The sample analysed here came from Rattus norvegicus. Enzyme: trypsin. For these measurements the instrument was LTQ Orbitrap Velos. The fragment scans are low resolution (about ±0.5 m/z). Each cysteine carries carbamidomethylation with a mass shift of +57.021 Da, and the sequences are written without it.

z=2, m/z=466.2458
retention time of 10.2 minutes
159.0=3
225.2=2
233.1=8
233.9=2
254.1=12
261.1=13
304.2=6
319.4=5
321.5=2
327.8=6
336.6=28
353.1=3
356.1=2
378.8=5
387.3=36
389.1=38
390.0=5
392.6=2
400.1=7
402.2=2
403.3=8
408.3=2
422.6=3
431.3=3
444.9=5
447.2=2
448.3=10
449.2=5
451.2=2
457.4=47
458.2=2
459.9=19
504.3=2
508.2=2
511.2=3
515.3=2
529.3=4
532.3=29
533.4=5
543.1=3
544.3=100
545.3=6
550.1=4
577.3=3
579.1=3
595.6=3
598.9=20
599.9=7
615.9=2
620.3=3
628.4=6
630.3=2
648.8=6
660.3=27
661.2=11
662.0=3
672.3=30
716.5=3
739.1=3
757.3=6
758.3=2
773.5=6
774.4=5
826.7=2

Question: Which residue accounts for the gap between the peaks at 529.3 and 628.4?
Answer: Observed 99.1, residue mass 99.1, matched to valine (V).

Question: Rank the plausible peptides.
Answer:
1) ASLQEVER (99%)

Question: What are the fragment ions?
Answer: 457.4 [p-H2O^2+], 387.3 [y6^2+], 532.3 [y4], 660.3 [y5], 254.1 [b3-H2O], 661.2 [y5 13C], 403.3 [y3], 628.4 [b6], 304.2 [y2], 773.5 [y6], 533.4 [y4 13C], 529.3 [b5]

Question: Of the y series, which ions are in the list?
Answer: y2, y3, y4, y5 and y6.

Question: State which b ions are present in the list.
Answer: b5 and b6.

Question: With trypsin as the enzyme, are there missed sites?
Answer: None present.

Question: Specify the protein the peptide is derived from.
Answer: Ciliary rootlet coiled-coil, rootletin (Crocc, A0A8I5ZN13), residues 1268 to 1275; it is shared, with other genes numbering 1.